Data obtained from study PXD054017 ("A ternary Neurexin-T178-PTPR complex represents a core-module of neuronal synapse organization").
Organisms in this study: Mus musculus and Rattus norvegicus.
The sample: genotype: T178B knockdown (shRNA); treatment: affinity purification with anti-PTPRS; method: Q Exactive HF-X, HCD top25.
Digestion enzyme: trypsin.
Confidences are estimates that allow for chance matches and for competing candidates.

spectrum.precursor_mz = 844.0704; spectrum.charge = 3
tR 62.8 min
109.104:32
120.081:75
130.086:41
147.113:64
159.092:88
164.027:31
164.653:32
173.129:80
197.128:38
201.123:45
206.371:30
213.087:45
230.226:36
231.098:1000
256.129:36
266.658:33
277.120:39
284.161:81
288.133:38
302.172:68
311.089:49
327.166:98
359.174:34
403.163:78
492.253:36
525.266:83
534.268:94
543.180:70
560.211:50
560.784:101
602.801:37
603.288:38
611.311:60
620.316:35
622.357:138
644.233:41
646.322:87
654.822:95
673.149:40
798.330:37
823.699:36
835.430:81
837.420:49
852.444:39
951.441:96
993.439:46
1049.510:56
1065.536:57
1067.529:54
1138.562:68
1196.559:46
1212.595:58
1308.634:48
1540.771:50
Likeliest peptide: APGTPVVTENTATSITVTWDSGNPD
Confidence: 0.90
Modified residues: none
Formula: C108H168N28O42
Theoretical neutral mass: 2529.1871 Da
Bond coverage: 7 of 24
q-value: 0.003
Cleavage: one end was not made by the enzyme
Residues the ladder does not order: A1-T4, P5-V7, T8-E9, N10-T11, T13-T16, V17-N23, P24-D25
Labelled peaks: 159.092 Imm-W, 173.129 int VT-CO, 197.128 int PV, 201.123 int VT, 213.087 y2-H2O, 231.098 y2, 256.129 int PGT, 284.161 int TSI-H2O, 288.133 int TW, 302.172 int TSI, 327.166 b4, 403.163 int TWD, 622.357 b7, 852.444 b9, 1049.510 b11-H2O, 1067.529 b11, 1138.562 b12, 1308.634 b14-H2O, 1540.771 b16